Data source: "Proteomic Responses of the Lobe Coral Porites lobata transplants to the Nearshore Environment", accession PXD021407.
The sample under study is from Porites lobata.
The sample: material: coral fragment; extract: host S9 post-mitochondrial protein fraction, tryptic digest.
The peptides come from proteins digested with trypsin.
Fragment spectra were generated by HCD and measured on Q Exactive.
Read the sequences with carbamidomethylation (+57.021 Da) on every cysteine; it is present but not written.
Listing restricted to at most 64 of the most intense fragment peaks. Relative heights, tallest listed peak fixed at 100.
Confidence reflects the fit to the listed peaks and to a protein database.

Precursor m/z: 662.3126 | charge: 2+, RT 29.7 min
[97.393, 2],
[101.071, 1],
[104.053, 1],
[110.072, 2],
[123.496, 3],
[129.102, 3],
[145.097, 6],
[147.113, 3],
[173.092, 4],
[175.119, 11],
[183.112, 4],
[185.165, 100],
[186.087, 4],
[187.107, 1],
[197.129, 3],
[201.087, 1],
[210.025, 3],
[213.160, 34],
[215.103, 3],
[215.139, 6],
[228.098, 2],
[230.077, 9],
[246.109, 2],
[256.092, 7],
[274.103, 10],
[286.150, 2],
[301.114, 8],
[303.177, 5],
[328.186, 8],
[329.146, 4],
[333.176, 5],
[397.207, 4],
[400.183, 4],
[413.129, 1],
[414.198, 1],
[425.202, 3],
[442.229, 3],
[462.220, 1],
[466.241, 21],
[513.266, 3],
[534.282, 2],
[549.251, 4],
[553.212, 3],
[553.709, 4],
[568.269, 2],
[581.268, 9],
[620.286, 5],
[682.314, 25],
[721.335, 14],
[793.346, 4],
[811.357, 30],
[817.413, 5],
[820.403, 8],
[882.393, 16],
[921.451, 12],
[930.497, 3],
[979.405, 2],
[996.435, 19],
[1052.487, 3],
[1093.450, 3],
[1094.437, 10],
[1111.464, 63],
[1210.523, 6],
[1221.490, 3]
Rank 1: IVDNAETDYQR
Estimated probability: 0.99
Other candidates: none close
PTMs: none; Molecular formula: C55H86N16O22; Error: +0.3 ppm; Explained intensity: 75%; Protein: F-actin-capping protein subunit alpha (PLOB_00029672, A0ABN8S083); Position in protein: 233-243; Organism: Porites lobata; Cleavage: one end was not made by the enzyme; Order taken from the database: none
Matched peaks:
| m/z | ion |
|---|---|
| 185.165 | a2+ |
| 1111.464 | y9+ |
| 213.160 | b2+ |
| 811.357 | y6+ |
| 682.314 | y5+ |
| 466.241 | y3+ |
| 996.435 | y8+ |
| 882.393 | y7+ |
| 175.119 | y1+ |
| 1094.437 | y9-NH3+ |
| 230.077 | DN internal |
| 581.268 | y4+ |
| 328.186 | b3+ |
| 301.114 | DNA internal |
| 1210.523 | y10+ |
| 303.177 | y2+ |
| 400.183 | VDNA internal |
| 173.092 | AE-CO internal |
| 329.146 | VDN internal |
| 186.087 | NA internal |
| 793.346 | y6-H2O+ |
| 1093.450 | y9-H2O+ |
| 425.202 | b4-NH3+ |
| 513.266 | b5+ |
| 215.103 | VD internal |
| 442.229 | b4+ |
| 979.405 | y8-NH3+ |
| 286.150 | y2-NH3+ |
| 187.107 | VD-CO internal |
| 101.071 | imm(Q) |
| 201.087 | AE internal |